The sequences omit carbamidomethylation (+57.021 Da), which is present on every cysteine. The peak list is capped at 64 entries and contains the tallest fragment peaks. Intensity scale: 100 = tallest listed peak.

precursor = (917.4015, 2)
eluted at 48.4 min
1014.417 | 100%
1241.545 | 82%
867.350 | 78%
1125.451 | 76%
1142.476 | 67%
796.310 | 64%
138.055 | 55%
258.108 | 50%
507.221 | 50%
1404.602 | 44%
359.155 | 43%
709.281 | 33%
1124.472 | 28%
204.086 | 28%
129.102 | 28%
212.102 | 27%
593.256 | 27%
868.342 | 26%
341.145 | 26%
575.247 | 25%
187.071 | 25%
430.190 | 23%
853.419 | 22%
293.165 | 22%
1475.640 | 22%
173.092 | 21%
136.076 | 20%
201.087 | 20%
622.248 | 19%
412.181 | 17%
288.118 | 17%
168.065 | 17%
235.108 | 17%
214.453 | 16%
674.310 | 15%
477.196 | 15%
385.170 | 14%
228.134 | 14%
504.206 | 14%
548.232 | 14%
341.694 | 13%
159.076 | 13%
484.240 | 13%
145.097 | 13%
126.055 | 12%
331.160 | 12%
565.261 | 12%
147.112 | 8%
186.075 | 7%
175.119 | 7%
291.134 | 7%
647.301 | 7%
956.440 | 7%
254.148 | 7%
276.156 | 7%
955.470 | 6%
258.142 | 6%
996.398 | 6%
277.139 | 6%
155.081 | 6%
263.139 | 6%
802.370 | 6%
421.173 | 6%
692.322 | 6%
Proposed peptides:
1. ATGEAYVQFASSDCAEK (confident, 99%)
Modified residues: only the fixed ones
Molecular formula: C77H116N20O30S
Error: -0.1 ppm
Explained intensity: 78%
Protein: RRM domain-containing protein (DPMN_181870, A0A9D4I4T8)
Location: 34-50
Stretches of unproven order: A1-T2, G3-E4, C14-A15
Fragment matches: 129.102 is y1-H2O | 136.076 is imm Y | 145.097 is a2 | 147.112 is y1 | 155.081 is b2-H2O | 159.076 is internal-TG | 173.092 is b2 | 187.071 is internal-GE | 201.087 is internal-EA | 212.102 is b3-H2O | 228.134 is internal-VQ | 235.108 is internal-AY | 258.108 is internal-GEA | 258.142 is y2-H2O | 263.139 is internal-YV | 276.156 is y2 | 288.118 is internal-TGE | 331.160 is a4 | 341.145 is b4-H2O | 359.155 is b4 | 412.181 is b5-H2O | 421.173 is internal-GEAY | 430.190 is b5 | 507.221 is y4 | 565.261 is a6 | 575.247 is b6-H2O | 593.256 is b6 | 622.248 is y5 | 674.310 is b7-H2O | 692.322 is b7 | 709.281 is y6 | 796.310 is y7 | 802.370 is b8-H2O | 867.350 is y8 | 996.398 is y9-H2O | 1014.417 is y9 | 1124.472 is y10-H2O | 1125.451 is y10-NH3 | 1142.476 is y10 | 1241.545 is y11 | 1404.602 is y12 | 1475.640 is y13

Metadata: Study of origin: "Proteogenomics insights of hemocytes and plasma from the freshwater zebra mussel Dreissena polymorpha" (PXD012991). Species: Dreissena polymorpha. Cleaved with trypsin. Note that the instrument was Q Exactive.